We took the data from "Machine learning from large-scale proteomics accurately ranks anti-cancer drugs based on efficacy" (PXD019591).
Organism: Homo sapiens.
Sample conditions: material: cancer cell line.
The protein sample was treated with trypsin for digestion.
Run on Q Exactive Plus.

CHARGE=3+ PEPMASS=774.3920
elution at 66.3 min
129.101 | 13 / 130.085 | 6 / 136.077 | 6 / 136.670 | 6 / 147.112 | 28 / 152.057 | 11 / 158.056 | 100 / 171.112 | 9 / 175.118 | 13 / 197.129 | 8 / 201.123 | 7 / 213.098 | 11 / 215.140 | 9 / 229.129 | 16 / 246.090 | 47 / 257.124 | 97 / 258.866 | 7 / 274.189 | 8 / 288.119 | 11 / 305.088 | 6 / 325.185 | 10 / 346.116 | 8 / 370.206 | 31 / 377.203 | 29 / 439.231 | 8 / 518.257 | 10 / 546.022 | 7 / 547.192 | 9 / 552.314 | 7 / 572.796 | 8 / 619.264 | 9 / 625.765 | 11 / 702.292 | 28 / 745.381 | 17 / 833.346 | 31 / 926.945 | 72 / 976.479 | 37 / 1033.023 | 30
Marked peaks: y1-H2O 129.101, y1-NH3 130.085, Y immonium 136.077, y1 147.112, b1 158.056, internal TL-H2O 197.129, internal VT 201.123, internal TL 215.140, a2 229.129, b2 257.124, b3 370.206, y3 377.203, b5-H2O 552.314, y15²⁺ 926.945, y16²⁺ 976.479, y17²⁺ 1033.023
First choice: [+43.0058]-NVLVTLYERDEDNNLLTEK [long shot]
Neutral mass: 2320.154 Da